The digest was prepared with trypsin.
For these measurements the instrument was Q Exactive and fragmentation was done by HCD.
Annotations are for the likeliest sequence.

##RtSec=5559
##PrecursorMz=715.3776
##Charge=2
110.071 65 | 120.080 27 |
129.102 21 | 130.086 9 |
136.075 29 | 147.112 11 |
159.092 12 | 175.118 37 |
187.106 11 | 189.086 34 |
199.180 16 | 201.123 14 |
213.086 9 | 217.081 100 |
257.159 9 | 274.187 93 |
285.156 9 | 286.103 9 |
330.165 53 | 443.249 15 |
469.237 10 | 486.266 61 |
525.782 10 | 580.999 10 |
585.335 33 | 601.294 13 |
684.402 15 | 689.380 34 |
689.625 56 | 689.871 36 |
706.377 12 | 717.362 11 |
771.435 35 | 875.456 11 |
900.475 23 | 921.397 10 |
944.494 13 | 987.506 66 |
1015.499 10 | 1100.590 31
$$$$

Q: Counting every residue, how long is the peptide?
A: It contains 13 residues.

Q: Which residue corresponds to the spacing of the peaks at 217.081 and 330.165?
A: A gap of 113.084 fits leucine or isoleucine (L/I), residue mass 113.084.

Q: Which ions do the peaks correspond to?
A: {"y(1) +R": 175.118, "y(2) +V": 274.187, "y(4) +PD": 486.266, "y(5) +V": 585.335, "y(6) +V": 684.402, "y(7) +S": 771.435, "y(8) +E": 900.475, "y(9) +S": 987.506, "y(10) +L": 1100.590, "b(2) +SE": 217.081, "b(3) +I": 330.165, "b(4) +L": 443.249, "b(9)": 944.494, "y(2)-NH3": 257.159, "y(4)-NH3": 469.237, "a(2)": 189.086, "p-H2O++": 706.377, "int. SV": 187.106, "int. LS": 201.123, "int. PD": 213.086}

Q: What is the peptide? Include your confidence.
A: SEILSESVVPDVR (confidence 99%)

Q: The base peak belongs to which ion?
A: The identity of the m/z 217.081 peak is b(2): the first 2 residues (SE), charge 1+.